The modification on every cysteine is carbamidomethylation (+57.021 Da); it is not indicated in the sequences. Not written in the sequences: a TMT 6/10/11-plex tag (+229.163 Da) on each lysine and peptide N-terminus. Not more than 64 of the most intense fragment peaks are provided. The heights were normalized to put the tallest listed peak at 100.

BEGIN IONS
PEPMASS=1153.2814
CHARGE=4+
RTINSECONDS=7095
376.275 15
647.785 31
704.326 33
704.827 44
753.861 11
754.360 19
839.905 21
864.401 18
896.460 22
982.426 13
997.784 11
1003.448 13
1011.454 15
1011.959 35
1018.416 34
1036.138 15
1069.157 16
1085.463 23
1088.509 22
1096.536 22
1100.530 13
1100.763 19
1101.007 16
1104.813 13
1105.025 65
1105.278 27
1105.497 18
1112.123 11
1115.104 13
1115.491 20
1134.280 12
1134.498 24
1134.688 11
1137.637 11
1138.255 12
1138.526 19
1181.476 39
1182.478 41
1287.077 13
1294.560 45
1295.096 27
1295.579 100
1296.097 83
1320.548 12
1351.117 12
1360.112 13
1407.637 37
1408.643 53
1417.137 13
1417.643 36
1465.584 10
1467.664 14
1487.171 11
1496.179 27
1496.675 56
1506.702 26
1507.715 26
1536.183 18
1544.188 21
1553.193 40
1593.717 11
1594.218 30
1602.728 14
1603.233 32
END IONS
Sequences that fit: {"DNVDDDDYLIVNGTNEPYEET(ph)VIKT(ph)NENENYK": 0.60, "DNVDDDDYLIVNGTNEPY(ph)EETVIKTNENENY(ph)K": 0.20, "DNVDDDDYLIVNGTNEPY(ph)EETVIKT(ph)NENENYK": 0.05, "anything else": 0.15}
The fragments leave the site open.
Observed mass: 4609.096 Da
Peak identities, taking the likeliest candidate: 1408.643 (b10 isotope), 1294.560 (b9), 1182.478 (b8 isotope), 1181.476 (b8), 1407.637 (b10), 1018.416 (b7), 1594.218 (y22-NH3 2+ isotope), 1295.096 (y16 2+), 1507.715 (b11 isotope), 1506.702 (b11), 896.460 (y5), 1544.188 (y21-NH3 2+), 376.275 (y1), 1602.728 (b12-H2O), 1100.530 (y13 2+), 1351.117 (y17-NH3 2+), 1320.548 (y8), 1487.171 (y20-NH3 2+), 1593.717 (y22-NH3 2+)

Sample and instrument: The sample derives from Plasmodium falciparum 3D7. The study examines the role of the calcium-dependent phosphatase PP7 in asexual blood-stage Plasmodium falciparum using a rapamycin-inducible DiCre gene disruption line. Schizonts from vehicle (DMSO) and rapamycin-treated PP7-HA:loxP parasites (five replicates each) were pooled into one TMT10plex set for phosphoproteomics, so each run mixes both conditions. Saponin-lysed schizont pellets, urea lysis, LysC/trypsin digestion, TMT10plex labelling and pooling, SMOAC (TiO2 then Fe-NTA) phosphopeptide enrichment, basic reversed-phase fractionation; Orbitrap Eclipse with HCD MS2 or SPS-MS3 acquisition. Experimental condition: strain: 3D7 DiCre PP7-HA:loxP; material: schizonts (saponin-lysed parasite pellet); medium: RPMI 1640 with Albumax II in human erythrocytes; extract: SMOAC phosphopeptide enrichment, basic reversed-phase fractionation; tmt channels: vehicle (DMSO) vs rapamycin-induced PP7 disruption, 5 each; fraction: fraction 4. Digestion of the proteins employed trypsin. Run on Orbitrap Eclipse, fragmented with CID.